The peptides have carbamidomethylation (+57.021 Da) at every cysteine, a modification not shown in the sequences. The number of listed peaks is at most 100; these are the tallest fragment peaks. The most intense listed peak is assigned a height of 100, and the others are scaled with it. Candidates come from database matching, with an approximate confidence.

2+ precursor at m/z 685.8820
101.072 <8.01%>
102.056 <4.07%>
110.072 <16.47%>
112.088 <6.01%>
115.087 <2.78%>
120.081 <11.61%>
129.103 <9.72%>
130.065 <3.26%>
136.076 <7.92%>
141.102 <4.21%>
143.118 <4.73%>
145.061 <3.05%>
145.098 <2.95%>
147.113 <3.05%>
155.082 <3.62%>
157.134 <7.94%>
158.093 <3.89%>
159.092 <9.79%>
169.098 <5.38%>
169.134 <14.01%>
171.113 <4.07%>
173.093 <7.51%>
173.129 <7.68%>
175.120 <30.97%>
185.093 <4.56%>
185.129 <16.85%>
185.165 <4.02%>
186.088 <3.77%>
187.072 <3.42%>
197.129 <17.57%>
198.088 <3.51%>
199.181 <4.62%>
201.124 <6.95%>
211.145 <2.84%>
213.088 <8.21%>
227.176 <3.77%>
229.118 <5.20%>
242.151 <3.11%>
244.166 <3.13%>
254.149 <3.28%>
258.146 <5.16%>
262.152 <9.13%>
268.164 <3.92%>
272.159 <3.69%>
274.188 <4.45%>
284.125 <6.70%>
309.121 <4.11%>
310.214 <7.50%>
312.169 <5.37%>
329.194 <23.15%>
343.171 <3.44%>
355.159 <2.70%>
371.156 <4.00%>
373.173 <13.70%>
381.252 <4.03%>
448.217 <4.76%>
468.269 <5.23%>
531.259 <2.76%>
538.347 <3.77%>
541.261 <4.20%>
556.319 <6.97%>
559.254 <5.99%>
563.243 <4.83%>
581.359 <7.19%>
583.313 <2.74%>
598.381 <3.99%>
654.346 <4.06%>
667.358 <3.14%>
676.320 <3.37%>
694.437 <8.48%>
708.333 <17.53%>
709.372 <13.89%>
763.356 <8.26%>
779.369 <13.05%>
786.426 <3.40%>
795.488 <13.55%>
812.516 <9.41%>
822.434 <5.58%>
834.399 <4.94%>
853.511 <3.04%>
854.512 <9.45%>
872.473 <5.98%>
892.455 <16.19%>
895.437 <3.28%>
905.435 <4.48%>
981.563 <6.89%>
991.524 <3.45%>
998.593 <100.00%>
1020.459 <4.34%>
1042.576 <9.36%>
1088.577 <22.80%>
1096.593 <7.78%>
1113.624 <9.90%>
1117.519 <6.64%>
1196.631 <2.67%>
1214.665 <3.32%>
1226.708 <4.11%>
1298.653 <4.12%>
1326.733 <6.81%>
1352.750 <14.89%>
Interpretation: SGLDWTILRPGR (confidence 0.99)
Mass error: +2.1 ppm | Matched intensity: 38% | Protein: Sugar epimerase YhfK (yhfK, A0ABY3Z3Z5) | Organism: Streptomyces rimosus | Neutral mass: 1369.749 Da
Peak assignments:
* 998.593 = y(8)
* 175.120 = y(1)
* 329.194 = y(3)
* 373.173 = b(4)
* 795.488 = y(7)-NH3
* 1113.624 = y(9)
* 159.092 = imm(W)
* 812.516 = y(7)
* 1042.576 = b(9)
* 694.437 = y(6)-NH3
* 1096.593 = y(9)-NH3
* 581.359 = y(5)-NH3
* 981.563 = y(8)-NH3
* 112.088 = imm(R-NH3)
* 559.254 = b(5)
* 312.169 = y(3)-NH3
* 468.269 = y(4)-NH3
* 258.146 = b(3)
* 1226.708 = y(10)
* 598.381 = y(5)
* 158.093 = y(1)-NH3
* 145.061 = b(2)
* 531.259 = a(5)
* 355.159 = b(4)-H2O

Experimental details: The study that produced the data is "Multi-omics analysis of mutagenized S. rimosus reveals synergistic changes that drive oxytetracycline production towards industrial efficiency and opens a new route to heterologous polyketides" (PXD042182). The sample was obtained from Streptomyces rimosus subsp. rimosus. Conditions of this sample: material: cells. Digestion of the proteins employed trypsin. For these measurements the instrument was Q Exactive HF. Where isotope peaks gave a fragment's charge, it was converted to its singly charged m/z.